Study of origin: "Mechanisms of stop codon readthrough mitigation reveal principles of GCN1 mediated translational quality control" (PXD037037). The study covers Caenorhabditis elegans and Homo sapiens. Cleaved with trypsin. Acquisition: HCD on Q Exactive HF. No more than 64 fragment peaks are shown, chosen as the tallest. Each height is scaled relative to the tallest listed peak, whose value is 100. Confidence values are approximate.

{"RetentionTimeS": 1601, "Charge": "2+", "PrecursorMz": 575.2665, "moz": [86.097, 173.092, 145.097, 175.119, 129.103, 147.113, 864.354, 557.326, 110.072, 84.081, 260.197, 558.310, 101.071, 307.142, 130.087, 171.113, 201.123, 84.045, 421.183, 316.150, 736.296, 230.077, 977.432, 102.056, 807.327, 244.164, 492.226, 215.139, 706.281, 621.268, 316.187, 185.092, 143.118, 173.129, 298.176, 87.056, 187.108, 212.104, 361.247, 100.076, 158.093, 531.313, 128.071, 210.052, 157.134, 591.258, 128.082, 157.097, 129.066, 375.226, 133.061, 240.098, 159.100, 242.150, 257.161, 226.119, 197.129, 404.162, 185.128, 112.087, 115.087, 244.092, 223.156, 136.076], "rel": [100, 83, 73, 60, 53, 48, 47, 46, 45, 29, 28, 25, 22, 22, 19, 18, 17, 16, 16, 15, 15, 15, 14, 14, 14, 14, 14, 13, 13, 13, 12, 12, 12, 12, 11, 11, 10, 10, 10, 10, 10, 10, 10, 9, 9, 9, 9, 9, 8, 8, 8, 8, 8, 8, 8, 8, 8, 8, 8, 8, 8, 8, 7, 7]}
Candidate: TALGADEANC(+57.02)K, probability 0.99
PTMs: carbamidomethylation on C10 | Formula: C45H76N14O19S | Monoisotopic mass: 1148.5132 Da | From protein: CARMIL pleckstrin homology domain-containing protein (crml-1, Q21301) | Organism: Caenorhabditis elegans | Precursor neutral mass: 1148.518 Da
Identified fragments:
- 84.045: immonium E-H2O
- 84.081: immonium K-NH3
- 86.097: immonium L/I
- 87.056: immonium N
- 102.056: immonium E
- 129.103: y1-H2O
- 130.087: y1-NH3
- 145.097: a2
- 147.113: y1
- 173.092: b2
- 242.150: int(ALG)
- 244.092: int(GAD)
- 307.142: y2
- 404.162: y7^2
- 421.183: y3
- 492.226: y4
- 621.268: y5
- 736.296: y6
- 807.327: y7
- 864.354: y8
- 977.432: y9